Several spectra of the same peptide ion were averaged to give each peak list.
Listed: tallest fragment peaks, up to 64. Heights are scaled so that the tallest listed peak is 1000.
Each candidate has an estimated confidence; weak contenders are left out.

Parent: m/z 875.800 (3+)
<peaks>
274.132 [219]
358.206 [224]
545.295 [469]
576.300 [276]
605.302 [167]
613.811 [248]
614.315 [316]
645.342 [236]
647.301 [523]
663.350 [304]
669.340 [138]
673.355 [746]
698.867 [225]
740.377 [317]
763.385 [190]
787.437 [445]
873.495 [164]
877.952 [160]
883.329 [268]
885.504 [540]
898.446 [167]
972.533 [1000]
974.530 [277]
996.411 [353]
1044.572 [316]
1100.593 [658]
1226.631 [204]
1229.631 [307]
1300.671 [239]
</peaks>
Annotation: y5 (545.295), y6 (673.355), y8 (885.504), y9 (972.533), y11 (1100.593), y12 (1229.631), y13 (1300.671), b3 (274.132), b7 (669.340), b8 (740.377), b10 (898.446), b14 (1226.631)
Candidate sequences:
* TATPLANAGTVTAGVAEGASVIQAALDR (prob. 0.90)
Mods: none
Chemical formula: C111H189N33O40
Monoisotopic mass: 2624.3770 Da
Intensity explained: 52%

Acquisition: Sample from Zea mays. Precursor fragmentation: CID.